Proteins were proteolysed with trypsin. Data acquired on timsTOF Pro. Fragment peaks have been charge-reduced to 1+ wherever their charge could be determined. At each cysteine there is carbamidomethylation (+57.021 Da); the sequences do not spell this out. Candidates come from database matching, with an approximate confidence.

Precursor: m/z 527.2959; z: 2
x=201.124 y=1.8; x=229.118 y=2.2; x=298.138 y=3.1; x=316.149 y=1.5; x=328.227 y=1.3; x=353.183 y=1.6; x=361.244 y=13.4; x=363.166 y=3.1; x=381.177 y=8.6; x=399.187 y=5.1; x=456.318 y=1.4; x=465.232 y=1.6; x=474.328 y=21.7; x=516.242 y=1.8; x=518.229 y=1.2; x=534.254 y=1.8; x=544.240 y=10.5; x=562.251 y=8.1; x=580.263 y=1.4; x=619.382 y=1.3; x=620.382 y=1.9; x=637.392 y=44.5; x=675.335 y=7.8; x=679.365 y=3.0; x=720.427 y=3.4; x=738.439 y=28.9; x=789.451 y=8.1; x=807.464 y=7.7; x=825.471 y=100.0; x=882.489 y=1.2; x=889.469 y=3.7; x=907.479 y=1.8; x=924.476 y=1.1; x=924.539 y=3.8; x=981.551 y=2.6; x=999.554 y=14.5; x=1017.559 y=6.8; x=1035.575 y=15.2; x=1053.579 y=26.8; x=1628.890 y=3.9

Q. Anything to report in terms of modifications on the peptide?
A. Yes - hydroxyisobutyrylation on K7.

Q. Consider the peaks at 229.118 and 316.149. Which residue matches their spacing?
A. Spacing 87.031 -> serine (S), residue mass 87.032.

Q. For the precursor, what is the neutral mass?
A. Mass (neutral) 1052.577 Da, computed as (m/z − 1.00728) × 2.

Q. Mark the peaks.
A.
mz,ion
361.244,y2 +K[hydroxyisobutyryl]K
474.328,y3 +I
637.392,y4 +Y
738.439,y5 +T
825.471,y6 +S
924.539,y7 +V
229.118,b2 +EV
316.149,b3 +S
580.263,b5 +TY
907.479,b7 +IK[hydroxyisobutyryl]
456.318,y3-H2O
619.382,y4-H2O
720.427,y5-H2O
807.464,y6-H2O
298.138,b3-H2O
399.187,b4-H2O
562.251,b5-H2O
675.335,b6-H2O
889.469,b7-H2O
201.124,a2
1053.579,parent
465.232,internal STYI

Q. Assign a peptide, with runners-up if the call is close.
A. {"EVSTYIK[hydroxyisobutyryl]K": "90%"}

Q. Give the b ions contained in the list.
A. b2, b3, b5 and b7.

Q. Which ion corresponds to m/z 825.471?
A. m/z 825.471 is y6: the last 6 residues (STYIKK), charge 1+.

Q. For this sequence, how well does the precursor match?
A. The m/z should be 527.2950 in theory, so the error is +1.8 ppm.